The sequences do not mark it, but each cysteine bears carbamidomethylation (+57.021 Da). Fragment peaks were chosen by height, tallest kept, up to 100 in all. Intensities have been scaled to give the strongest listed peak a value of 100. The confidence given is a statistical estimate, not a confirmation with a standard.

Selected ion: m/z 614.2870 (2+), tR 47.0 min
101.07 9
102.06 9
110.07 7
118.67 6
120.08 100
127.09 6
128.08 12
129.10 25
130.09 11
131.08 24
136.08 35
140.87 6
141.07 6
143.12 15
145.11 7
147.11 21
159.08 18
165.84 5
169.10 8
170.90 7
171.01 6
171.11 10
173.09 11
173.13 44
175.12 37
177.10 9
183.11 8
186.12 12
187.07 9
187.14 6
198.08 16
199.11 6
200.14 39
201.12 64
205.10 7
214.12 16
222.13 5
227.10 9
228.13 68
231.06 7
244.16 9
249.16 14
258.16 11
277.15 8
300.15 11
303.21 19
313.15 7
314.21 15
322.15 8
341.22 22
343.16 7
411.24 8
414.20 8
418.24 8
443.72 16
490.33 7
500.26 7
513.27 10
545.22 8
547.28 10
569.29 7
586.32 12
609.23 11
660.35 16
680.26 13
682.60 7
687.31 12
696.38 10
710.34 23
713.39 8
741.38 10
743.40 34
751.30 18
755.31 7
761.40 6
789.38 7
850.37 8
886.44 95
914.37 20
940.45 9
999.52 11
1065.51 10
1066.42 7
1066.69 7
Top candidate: SILYAAGDDM[Oxidation]R (prob. 0.99)
Mods: oxidation on M10 | Chemical formula: C51H82N14O19S | Monoisotopic mass: 1226.5601 Da | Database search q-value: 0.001 | Order not shown by the fragments: S1-I2, G7-D9
Assigned peaks: immonium Y at 136.08; a2 at 173.13; y1 at 175.12; b2-H2O at 183.11; b2 at 201.12; y2-CH4SO at 258.16; b3 at 314.21; y2 at 322.15; y5 at 609.23; y6 at 680.26; y7-CH4SO at 687.31; y7 at 751.30; y8-CH4SO at 850.37; y8 at 914.37

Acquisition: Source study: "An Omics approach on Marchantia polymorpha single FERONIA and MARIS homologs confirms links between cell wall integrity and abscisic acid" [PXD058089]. The sample is from Marchantia polymorpha. The digesting enzyme was trypsin. The instrument was Q Exactive Plus, and the fragmentation method was HCD.